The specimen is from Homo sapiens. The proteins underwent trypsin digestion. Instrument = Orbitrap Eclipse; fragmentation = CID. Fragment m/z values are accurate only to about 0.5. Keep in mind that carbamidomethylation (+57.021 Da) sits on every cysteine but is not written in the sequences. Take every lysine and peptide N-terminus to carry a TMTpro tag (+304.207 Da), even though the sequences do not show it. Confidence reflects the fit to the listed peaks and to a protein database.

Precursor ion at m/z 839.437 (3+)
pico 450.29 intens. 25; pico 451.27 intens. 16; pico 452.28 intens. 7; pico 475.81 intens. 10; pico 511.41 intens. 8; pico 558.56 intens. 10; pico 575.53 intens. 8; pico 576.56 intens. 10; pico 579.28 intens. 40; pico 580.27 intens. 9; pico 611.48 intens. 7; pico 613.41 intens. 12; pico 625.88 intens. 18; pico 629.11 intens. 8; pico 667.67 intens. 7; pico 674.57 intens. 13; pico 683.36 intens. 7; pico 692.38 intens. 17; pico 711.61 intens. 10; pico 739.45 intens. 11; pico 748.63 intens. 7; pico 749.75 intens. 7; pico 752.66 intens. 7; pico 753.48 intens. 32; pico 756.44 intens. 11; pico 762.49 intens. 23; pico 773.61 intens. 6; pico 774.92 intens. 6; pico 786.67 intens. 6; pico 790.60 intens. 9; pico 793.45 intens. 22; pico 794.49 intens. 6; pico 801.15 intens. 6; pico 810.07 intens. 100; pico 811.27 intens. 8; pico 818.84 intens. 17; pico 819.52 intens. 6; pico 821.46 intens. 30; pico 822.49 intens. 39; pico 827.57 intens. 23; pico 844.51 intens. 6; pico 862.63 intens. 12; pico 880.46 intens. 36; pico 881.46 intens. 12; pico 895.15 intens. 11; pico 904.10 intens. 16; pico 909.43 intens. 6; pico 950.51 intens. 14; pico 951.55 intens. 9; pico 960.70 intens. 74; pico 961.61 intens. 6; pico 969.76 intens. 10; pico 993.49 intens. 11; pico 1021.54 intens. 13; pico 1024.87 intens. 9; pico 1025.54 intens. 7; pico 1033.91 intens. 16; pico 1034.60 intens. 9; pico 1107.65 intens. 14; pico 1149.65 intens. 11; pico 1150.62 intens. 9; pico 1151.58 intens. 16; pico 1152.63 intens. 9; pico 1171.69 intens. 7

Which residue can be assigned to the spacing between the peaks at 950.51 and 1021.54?
Observed 71.03, residue mass 71.04, matched to alanine (A).

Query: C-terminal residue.
That is arginine (R).

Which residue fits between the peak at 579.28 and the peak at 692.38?
The gap is 113.10, which matches leucine or isoleucine (L/I), residue mass 113.08.

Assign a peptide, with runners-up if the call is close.
FEQQLAQTDGTLSTLEFQR
Confidence: near certain, 99%
Competing matches: none found

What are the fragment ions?
y3 450.29, b1 452.28, y10²⁺ 576.56, y4 579.28, y4 M+1 580.27, b9²⁺ 683.36, y5 692.38, y13²⁺ 748.63, b11-H2O²⁺ 753.48, b11²⁺ 762.49, y14-H2O²⁺ 774.92, y6 793.45, y6 M+1 794.49, b12-H2O²⁺ 810.07, b12²⁺ 818.84, b13²⁺ 862.63, y7 880.46, y7 M+1 881.46, b14-H2O²⁺ 904.10, b5 950.51, b5 M+1 951.55, b15-H2O²⁺ 960.70, b15²⁺ 969.76, y8 993.49, b6 1021.54, b17²⁺ 1107.65, b7 1149.65, b7 M+1 1150.62, y10 1151.58, y10 M+1 1152.63, b18²⁺ 1171.69

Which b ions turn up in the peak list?
b1, b5, b6, b7, b9, b11, b12, b13, b15, b17 and b18.

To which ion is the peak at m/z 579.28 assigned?
m/z 579.28, ion y4, the last 4 residues (EFQR), charge 1+.